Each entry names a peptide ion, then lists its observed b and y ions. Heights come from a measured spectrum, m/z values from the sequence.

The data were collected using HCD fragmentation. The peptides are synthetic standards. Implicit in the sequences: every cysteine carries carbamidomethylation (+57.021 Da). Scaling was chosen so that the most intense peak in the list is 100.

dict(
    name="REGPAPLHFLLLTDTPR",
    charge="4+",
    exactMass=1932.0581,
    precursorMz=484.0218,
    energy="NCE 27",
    peaks=[(175.119, 3, "y1"), (220.616, 1, "b4 2+"), (272.172, 12, "y2"), (295.151, 8, "y5 2+"), (304.661, 1, "b6 2+"), (343.172, 8, "b3"), (351.693, 2, "y6 2+"), (373.219, 24, "y3"), (429.733, 13, "b8 2+"), (482.614, 3, "b13 3+"), (488.246, 39, "y4"), (503.267, 41, "b9 2+"), (511.262, 10, "b5"), (559.809, 87, "b10 2+"), (589.294, 50, "y5"), (606.840, 1, "y10 2+"), (616.351, 100, "b11 2+"), (672.893, 16, "b12 2+"), (702.378, 6, "y6"), (711.909, 2, "y12 2+"), (721.399, 5, "b7"), (780.930, 3, "b14 2+"), (858.458, 2, "b8")]
)

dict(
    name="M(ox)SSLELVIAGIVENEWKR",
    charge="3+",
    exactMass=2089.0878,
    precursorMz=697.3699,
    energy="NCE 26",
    peaks=[(175.119, 6, "y1"), (235.075, 63, "b2"), (322.107, 12, "b3"), (435.191, 6, "b4"), (480.749, 8, "y7 2+"), (489.293, 2, "y3"), (537.291, 3, "y8 2+"), (564.233, 9, "b5"), (565.801, 19, "y9 2+"), (601.320, 21, "y10 2+"), (657.862, 47, "y11 2+"), (677.317, 6, "b6"), (707.396, 53, "y12 2+"), (732.379, 6, "y5"), (763.938, 63, "y13 2+"), (776.386, 9, "b7"), (828.459, 85, "y14 2+"), (861.421, 12, "y6"), (885.001, 60, "y15 2+"), (889.470, 2, "b8"), (928.517, 100, "y16 2+"), (960.490, 18, "y7"), (972.033, 39, "y17 2+"), (1017.529, 6, "b10"), (1073.574, 3, "y8"), (1130.613, 18, "b11"), (1201.632, 9, "y10"), (1314.716, 6, "y11")]
)

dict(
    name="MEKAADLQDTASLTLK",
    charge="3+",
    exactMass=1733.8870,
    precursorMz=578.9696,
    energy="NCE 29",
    peaks=[(147.113, 14, "y1"), (260.197, 9, "y2"), (261.090, 16, "b2"), (323.647, 10, "b6 2+"), (361.245, 15, "y3"), (367.226, 3, "y7 2+"), (380.189, 17, "b7 2+"), (424.740, 1, "y8 2+"), (444.218, 9, "b8 2+"), (460.222, 7, "b4"), (474.329, 9, "y4"), (488.769, 4, "y9 2+"), (501.732, 11, "b9 2+"), (531.260, 12, "b5"), (552.255, 8, "b10 2+"), (561.361, 43, "y5"), (632.398, 57, "y6"), (638.343, 1, "y12 2+"), (646.286, 49, "b6"), (673.862, 2, "y13 2+"), (733.445, 45, "y7"), (737.909, 10, "y14 2+"), (759.371, 34, "b7"), (802.430, 9, "y15 2+"), (848.472, 100, "y8"), (887.429, 6, "b8"), (976.531, 9, "y9"), (1002.456, 6, "b9")]
)

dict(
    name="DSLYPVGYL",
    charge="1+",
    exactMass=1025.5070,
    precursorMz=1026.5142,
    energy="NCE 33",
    peaks=[(132.102, 2, "y1"), (203.066, 7, "b2"), (295.165, 8, "y2"), (316.150, 33, "b3"), (352.187, 13, "y3"), (479.214, 8, "b4"), (548.308, 100, "y5"), (576.266, 6, "b5"), (711.371, 10, "y6"), (732.356, 2, "b7")]
)

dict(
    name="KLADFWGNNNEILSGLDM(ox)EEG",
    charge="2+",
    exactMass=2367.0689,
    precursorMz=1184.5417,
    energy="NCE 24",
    peaks=[(242.186, 3, "b2"), (313.223, 9, "b3"), (334.124, 9, "y3"), (428.250, 16, "b4"), (481.160, 29, "y4"), (575.319, 16, "b5"), (596.187, 40, "y5"), (709.271, 9, "y6"), (761.398, 38, "b6"), (766.292, 50, "y7"), (818.420, 9, "b7"), (853.324, 100, "y8"), (886.952, 3, "b16 2+"), (932.462, 10, "b8"), (944.465, 9, "b17 2+"), (966.408, 71, "y9"), (1017.983, 10, "b18 2+"), (1046.505, 9, "b9"), (1079.493, 16, "y10"), (1082.504, 22, "b19 2+"), (1147.026, 26, "b20 2+"), (1160.548, 9, "b10"), (1208.535, 3, "y11"), (1289.591, 17, "b11"), (1322.578, 2, "y12"), (1402.675, 28, "b12"), (1515.759, 12, "b13")]
)

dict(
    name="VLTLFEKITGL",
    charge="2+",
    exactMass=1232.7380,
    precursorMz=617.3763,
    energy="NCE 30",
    peaks=[(132.102, 35, "y1"), (189.123, 32, "y2"), (213.160, 96, "b2"), (290.171, 15, "y3"), (314.207, 50, "b3"), (531.350, 19, "y5"), (660.393, 45, "y6"), (807.461, 100, "y7"), (920.545, 28, "y8"), (944.582, 15, "b8"), (1021.593, 55, "y9"), (1045.629, 9, "b9")]
)

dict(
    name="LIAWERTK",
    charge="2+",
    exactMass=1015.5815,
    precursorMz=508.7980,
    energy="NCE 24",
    peaks=[(147.113, 7, "y1"), (227.175, 37, "b2"), (298.213, 11, "b3"), (360.195, 2, "y5 2+"), (395.714, 37, "y6 2+"), (404.262, 4, "y3"), (452.256, 15, "y7 2+"), (533.304, 10, "y4"), (719.383, 22, "y5"), (769.436, 3, "b6"), (790.421, 100, "y6"), (870.483, 3, "b7"), (903.505, 6, "y7")]
)